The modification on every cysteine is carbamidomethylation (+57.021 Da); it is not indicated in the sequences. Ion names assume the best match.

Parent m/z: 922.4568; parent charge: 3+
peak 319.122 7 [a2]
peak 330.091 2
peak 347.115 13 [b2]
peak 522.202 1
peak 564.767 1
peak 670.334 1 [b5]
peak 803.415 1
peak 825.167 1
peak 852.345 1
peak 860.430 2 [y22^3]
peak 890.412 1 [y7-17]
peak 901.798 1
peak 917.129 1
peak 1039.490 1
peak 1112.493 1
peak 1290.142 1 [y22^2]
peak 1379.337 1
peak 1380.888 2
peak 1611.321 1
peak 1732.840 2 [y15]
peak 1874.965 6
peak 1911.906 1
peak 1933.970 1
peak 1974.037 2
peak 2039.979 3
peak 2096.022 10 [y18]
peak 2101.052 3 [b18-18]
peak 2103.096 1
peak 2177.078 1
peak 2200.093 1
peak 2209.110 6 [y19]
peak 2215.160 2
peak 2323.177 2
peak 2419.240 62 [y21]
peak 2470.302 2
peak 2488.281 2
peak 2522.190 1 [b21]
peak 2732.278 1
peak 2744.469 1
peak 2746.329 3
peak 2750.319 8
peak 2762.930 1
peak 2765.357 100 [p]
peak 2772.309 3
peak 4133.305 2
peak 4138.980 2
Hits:
- WCPILYTVAVAHVNSFIFCQDPK [0.90]
Monoisotopic mass: 2764.3506 Da
Bond coverage: 6 of 22
Protein match: RNA polymerase II-associated protein 1 (Rpap1, Q80TE0)
Location: 1316-1338
Taxon: Mus musculus
Neutral mass: 2764.349 Da
Order not fixed by the main ion series: P3-I4, Y6-V8, A9-D21, P22-K23

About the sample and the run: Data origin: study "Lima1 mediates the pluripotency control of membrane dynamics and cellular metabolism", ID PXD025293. The sample was obtained from Mus musculus. Recorded for this sample: treatment: proximity-dependent biotinylation of Lima1 interactors; extract: anti-biotin antibody enrichment of biotinylated peptides. The protease used was trypsin. The spectra were recorded on timsTOF Pro. Where isotope peaks gave a fragment's charge, it was converted to its singly charged m/z.